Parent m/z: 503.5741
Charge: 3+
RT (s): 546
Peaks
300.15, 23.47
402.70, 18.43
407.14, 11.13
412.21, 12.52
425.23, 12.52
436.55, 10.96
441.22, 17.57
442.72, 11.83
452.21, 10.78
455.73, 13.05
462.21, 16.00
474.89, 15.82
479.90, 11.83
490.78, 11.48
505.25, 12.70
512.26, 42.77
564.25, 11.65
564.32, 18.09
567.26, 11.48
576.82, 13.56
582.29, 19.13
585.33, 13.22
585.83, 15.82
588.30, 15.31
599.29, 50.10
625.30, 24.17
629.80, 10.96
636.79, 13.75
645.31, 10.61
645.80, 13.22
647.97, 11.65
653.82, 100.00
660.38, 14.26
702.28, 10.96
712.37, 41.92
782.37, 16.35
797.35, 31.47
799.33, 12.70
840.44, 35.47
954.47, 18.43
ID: AMGSHANQLSAHER (almost certain)
PTMs: none
Chemical formula: C60H97N23O21S
Mass error: +3.6 ppm
Share of listed intensity explained: 52%
Observed mass: 1507.700 Da
Peptide ends: one end was not made by the enzyme
Order not shown by the fragments: A1-M2, S4-A6, H12-R14
Labelled peaks: 441.22 = y3 +HER, 512.26 = y4 +A, 599.29 = y5 +S, 300.15 = y5++, 712.37 = y6 +L, 840.44 = y7 +Q, 954.47 = y8 +N, 625.30 = y11++ +SHA, 653.82 = y12++ +G, 797.35 = b8, 412.21 = y7-NH3++, 645.31 = y12-NH3++

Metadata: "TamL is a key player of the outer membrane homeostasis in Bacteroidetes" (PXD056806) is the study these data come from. Sample species: Flavobacterium johnsoniae. The enzyme used for digestion was trypsin. The mass spectrometer was timsTOF Pro.